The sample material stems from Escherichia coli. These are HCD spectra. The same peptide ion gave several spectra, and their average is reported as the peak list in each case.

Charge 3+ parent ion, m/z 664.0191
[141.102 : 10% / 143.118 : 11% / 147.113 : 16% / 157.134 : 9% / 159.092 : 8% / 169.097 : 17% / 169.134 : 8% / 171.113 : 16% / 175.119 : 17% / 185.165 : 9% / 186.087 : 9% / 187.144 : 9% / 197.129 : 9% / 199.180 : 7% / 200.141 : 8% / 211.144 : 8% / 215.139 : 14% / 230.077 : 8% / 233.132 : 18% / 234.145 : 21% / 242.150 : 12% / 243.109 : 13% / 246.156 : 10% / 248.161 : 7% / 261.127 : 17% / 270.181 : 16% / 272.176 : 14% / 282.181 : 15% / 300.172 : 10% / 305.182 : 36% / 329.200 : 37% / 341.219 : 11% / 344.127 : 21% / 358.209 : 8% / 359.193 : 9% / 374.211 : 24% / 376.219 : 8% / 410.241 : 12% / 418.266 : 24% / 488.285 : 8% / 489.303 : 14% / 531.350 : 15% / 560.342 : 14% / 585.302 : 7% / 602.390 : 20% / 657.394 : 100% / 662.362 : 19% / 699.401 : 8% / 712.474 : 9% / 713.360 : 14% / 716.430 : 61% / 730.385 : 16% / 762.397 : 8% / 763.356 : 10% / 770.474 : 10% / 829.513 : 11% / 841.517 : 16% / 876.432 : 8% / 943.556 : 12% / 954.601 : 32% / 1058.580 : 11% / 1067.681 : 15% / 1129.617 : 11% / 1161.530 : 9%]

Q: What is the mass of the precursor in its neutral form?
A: 1989.035 Da, found by subtracting 1.00728 from the m/z and multiplying the difference by 3.

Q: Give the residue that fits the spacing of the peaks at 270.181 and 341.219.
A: The gap is 71.038, which matches alanine (A), residue mass 71.037.

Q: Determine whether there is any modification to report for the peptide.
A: No, nothing to report.

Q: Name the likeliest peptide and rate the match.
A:
  LGVAFNQMADNINALIASK, probability 0.99

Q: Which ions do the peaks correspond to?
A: 143.118 a(2), 147.113 y(1), 171.113 b(2), 234.145 y(2), 270.181 b(3), 305.182 y(3), 341.219 b(4), 418.266 y(4), 488.285 b(5), 531.350 y(5), 585.302 b(6)-NH3, 602.390 y(6), 699.401 y(7)-NH3, 713.360 b(7)-NH3, 716.430 y(7), 730.385 b(7), 829.513 y(8), 943.556 y(9), 1058.580 y(10), 1129.617 y(11), 1161.530 b(11)

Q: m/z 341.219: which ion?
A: Assignment for m/z 341.219: b(4), i.e. the first 4 residues (LGVA), charge 1+.